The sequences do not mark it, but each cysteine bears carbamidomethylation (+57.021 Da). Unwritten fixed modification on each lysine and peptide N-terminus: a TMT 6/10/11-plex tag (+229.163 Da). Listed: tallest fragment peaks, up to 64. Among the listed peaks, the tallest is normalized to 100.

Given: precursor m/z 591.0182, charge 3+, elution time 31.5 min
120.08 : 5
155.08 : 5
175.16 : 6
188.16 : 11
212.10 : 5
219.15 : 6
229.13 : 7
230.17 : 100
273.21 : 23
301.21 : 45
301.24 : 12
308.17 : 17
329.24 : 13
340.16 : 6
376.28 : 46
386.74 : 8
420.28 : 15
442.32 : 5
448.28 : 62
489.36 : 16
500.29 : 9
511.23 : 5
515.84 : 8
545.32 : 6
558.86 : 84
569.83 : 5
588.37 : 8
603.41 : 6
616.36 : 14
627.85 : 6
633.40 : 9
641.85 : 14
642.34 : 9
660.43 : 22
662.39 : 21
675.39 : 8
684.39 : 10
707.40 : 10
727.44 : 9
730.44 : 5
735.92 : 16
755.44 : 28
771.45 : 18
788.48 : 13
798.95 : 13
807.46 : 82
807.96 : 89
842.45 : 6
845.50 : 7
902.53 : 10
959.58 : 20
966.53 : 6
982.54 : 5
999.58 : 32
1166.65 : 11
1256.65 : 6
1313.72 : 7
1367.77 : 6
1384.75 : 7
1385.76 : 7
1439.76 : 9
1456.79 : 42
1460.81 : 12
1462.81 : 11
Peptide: AFPARPGGQGNIK, 99%
Modified residues: only the fixed ones; Chemical formula: C74[13C]8H133N21[15N]2O20; Calculated mass: 1770.0306 Da; Bonds covered: 12 of 12; Source protein: Heat shock protein beta-7 (Hspb7, P35385); Location: 63-75; Organism: Mus musculus; Cleavage: one end was not made by the enzyme; Residues the ladder does not order: none
Peak identities:
120.08 Imm-F
212.10 int. PGG
230.17 intact tag
273.21 a1
301.21 b1
340.16 int. PGGQ
376.28 y1
386.74 b5++
420.28 a2
448.28 b2
489.36 y2
500.29 y8++
511.23 int. PGGQGN
545.32 b3
569.83 y9-NH3++
603.41 y3
616.36 b4
641.85 b11++
660.43 y4
662.39 y11++
735.92 y12++
755.44 b5-NH3
788.48 y5
845.50 y6
902.53 y7
966.53 b8-NH3
999.58 y8

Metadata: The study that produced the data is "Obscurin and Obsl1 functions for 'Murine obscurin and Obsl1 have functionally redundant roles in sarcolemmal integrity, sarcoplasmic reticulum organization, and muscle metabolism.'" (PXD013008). The biological source of the sample is Mus musculus. Conditions of this sample: run type: fraction series; material: soleus muscle. Digestion was done with trypsin. Recorded with HCD fragmentation (instrument: LTQ Orbitrap Elite).